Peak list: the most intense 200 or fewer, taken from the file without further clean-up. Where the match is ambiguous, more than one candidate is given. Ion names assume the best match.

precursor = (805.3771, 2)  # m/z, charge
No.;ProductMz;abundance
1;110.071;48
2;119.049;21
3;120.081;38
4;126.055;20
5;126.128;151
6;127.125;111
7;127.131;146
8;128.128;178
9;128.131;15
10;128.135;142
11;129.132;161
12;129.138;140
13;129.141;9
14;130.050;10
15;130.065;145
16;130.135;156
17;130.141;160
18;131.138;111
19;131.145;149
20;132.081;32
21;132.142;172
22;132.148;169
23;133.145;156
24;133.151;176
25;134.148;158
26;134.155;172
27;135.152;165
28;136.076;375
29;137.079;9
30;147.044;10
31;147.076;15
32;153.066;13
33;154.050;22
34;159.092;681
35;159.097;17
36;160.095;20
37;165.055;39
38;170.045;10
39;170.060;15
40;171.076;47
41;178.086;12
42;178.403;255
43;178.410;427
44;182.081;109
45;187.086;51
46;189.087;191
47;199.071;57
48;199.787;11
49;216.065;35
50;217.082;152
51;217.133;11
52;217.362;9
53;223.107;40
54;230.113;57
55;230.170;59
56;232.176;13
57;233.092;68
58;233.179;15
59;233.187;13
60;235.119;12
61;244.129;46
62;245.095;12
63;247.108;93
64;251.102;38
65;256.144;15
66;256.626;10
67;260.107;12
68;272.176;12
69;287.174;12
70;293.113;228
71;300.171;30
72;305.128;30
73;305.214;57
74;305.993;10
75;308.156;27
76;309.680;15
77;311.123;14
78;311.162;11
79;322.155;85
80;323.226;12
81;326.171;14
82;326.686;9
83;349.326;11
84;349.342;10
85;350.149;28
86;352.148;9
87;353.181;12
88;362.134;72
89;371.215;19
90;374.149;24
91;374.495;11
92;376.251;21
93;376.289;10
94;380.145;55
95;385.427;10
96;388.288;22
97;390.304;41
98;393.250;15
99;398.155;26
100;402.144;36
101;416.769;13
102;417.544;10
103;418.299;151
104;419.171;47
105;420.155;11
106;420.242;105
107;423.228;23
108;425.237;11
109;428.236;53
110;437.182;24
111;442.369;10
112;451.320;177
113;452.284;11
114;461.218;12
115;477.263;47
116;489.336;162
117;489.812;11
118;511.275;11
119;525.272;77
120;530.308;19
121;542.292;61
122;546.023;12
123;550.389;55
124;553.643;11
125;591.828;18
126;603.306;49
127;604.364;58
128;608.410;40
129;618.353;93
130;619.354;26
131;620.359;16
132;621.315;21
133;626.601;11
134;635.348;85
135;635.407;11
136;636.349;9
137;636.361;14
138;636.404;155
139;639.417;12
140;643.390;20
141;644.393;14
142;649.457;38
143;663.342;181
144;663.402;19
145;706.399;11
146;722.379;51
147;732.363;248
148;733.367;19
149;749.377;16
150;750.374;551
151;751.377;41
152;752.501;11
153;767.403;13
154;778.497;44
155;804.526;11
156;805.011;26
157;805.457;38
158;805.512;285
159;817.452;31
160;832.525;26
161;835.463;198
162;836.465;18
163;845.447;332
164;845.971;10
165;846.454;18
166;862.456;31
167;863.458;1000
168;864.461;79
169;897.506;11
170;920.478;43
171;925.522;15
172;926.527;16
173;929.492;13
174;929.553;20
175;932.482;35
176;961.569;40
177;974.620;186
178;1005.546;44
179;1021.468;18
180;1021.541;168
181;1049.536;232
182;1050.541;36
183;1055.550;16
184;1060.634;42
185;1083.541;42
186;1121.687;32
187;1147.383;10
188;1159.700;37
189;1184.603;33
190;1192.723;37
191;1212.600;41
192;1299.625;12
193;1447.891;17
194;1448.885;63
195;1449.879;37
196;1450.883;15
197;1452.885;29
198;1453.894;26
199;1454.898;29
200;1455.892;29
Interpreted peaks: 182.08 y1; 311.12 y2; 398.16 y3; 420.24 b1; 477.26 b2; 663.34 b3; 750.37 b4; 863.46 b5; 1049.54 b6; 1212.60 b7; 1299.63 b8; 293.11 y2-H2O; 380.15 y3-H2O; 732.36 b4-H2O; 845.45 b5-H2O; 635.35 a3; 722.38 a4; 835.46 a5; 1021.54 a6; 1184.60 a7; 189.09 int(SE-CO); 199.07 int(SE-H2O); 217.08 int(SE); 223.11 int(YS-CO); 233.09 int(YS-H2O); 251.10 int(YS); 272.18 int(LW-CO); 300.17 int(LW); 322.16 int(WY-CO); 350.15 int(WY); 419.17 int(WYS-H2O); 437.18 int(WYS); 136.08 Imm-Y; 159.09 Imm-W; 305.21 intact tag; 126.13 reporter ion; 127.13 reporter ion; 127.13 reporter ion; 128.13 reporter ion; 128.13 reporter ion; 128.14 reporter ion; 129.13 reporter ion; 129.14 reporter ion; 129.14 reporter ion; 130.14 reporter ion; 130.14 reporter ion; 131.14 reporter ion; 131.15 reporter ion; 132.14 reporter ion; 132.15 reporter ion; 133.15 reporter ion; 133.15 reporter ion; 134.15 reporter ion; 134.16 reporter ion; 135.15 reporter ion; 137.08 Imm-Y isotope; 160.10 Imm-W isotope; 636.35 a3 isotope; 733.37 b4-H2O isotope; 751.38 b4 isotope; 836.47 a5 isotope; 846.45 b5-H2O isotope; 864.46 b5 isotope; 1050.54 b6 isotope
Plausible peptides:
1) (+304.21)-DGWSLWYSEY (0.99)
PTMs: a TMTpro tag on the N-terminus; Molecular formula: C71[13C]7H101N13[15N]2O22; Monoisotopic mass: 1608.7421 Da; Mass error: -1.5 ppm; Intensity explained: 63%; Bond coverage: 9 of 9; Protein: Elongation factor 1-gamma (EEF1G, P26641); Species: Homo sapiens; Residues whose order the peaks leave open: none

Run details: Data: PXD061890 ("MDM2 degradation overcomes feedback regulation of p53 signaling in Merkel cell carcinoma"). Sample from Homo sapiens. Proteolysis: trypsin. Fragmentation was carried out by HCD, with Orbitrap Fusion Lumos as the instrument.